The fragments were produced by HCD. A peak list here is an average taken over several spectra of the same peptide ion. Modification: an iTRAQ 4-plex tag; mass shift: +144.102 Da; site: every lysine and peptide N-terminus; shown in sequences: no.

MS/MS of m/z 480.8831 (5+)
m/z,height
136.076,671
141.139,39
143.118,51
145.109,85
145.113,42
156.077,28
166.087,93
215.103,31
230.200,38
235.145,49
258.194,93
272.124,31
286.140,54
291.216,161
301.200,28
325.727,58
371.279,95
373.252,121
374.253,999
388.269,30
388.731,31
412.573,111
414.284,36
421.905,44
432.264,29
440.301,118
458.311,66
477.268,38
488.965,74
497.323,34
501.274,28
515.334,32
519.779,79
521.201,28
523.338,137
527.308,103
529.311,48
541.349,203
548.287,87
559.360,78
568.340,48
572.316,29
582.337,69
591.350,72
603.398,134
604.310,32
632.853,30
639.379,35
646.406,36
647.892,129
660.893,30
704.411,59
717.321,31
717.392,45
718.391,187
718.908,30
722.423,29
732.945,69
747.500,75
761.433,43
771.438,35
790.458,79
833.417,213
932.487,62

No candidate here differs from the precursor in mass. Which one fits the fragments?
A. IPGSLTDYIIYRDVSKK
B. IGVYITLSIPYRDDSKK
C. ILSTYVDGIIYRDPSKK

C, sequence ILSTYVDGIIYRDPSKK. In terms of matched b and y ions, the counts are 3 for A, 4 for B and 16 for C.

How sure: very high
Marked peaks: 291.22 [y_1] | 325.73 [y_3^2] | 747.50 [y_4] | 374.25 [y_4^2] | 591.35 [y_7^2] | 647.89 [y_8^2] | 432.26 [y_8^3] | 732.95 [y_10^2] | 488.97 [y_10^3] | 790.46 [y_11^2] | 527.31 [y_11^3] | 258.19 [b_1] | 371.28 [b_2] | 458.31 [b_3] | 559.36 [b_4] | 722.42 [b_5] | 639.38 [y_8-NH3^2] | 440.30 [b_3-H2O] | 541.35 [b_4-H2O] | 761.43 [b_12-NH3^2] | 230.20 [a_1] | 215.10 [internal VD] | 272.12 [internal VDG] | 286.14 [internal DGI] | 548.29 [internal IYRD] | 572.32 [internal DPSK] | 136.08 [imm Y] | 145.11 [tag ion]